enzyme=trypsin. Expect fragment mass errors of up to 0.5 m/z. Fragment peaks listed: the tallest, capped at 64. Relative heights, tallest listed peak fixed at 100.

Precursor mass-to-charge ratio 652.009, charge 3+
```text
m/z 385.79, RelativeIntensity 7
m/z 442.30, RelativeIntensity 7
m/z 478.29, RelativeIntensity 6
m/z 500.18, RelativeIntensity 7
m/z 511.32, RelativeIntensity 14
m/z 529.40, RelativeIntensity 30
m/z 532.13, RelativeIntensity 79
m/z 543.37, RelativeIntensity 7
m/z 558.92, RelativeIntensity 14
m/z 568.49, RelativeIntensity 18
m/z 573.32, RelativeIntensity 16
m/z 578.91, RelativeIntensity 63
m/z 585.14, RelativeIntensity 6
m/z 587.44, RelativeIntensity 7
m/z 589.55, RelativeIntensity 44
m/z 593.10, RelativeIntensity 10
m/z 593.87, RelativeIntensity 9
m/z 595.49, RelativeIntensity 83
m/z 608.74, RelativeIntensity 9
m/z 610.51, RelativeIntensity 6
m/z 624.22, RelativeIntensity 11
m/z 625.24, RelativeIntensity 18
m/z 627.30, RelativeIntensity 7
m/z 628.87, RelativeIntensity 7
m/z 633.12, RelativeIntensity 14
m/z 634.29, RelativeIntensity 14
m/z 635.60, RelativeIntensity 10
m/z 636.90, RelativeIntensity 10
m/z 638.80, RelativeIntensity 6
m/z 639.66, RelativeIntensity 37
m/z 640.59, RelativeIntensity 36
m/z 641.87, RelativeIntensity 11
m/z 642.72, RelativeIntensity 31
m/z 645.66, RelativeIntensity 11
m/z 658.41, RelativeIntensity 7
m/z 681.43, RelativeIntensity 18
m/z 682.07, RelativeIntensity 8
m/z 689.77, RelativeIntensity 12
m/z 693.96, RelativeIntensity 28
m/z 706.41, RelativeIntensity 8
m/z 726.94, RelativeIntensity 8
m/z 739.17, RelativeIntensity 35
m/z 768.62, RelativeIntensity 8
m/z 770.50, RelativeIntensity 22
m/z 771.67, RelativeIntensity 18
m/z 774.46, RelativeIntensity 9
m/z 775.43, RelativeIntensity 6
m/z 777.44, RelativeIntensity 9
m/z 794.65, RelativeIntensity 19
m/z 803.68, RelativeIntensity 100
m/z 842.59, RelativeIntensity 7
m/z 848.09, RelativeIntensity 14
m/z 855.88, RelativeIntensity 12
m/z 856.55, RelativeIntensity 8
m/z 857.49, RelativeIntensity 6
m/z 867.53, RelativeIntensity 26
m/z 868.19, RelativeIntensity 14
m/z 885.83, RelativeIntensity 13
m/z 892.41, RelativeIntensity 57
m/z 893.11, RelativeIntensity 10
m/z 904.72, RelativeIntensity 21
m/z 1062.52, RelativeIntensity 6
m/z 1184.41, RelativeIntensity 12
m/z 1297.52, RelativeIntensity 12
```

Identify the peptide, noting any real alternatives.
GYKEDLADYEIKPTALK [99%]

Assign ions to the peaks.
y5	529.40
y7	770.50
y7^2	385.79
y9	1062.52
y9^2	532.13
y10^2	589.55
y11^2	625.24
y12^2	681.43
y13^2	739.17
y14^2	803.68
y15^2	867.53
y15^3	578.91
y16^3	633.12
b4	478.29
b6	706.41
b7	777.44
b8	892.41
b10	1184.41
b11	1297.52
b15^2	848.09
b16^2	904.72
y5-H2O	511.32
y14-H2O^2	794.65
b10^2 or b5	593.10

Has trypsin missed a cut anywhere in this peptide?
Missed sites: 1, after K3.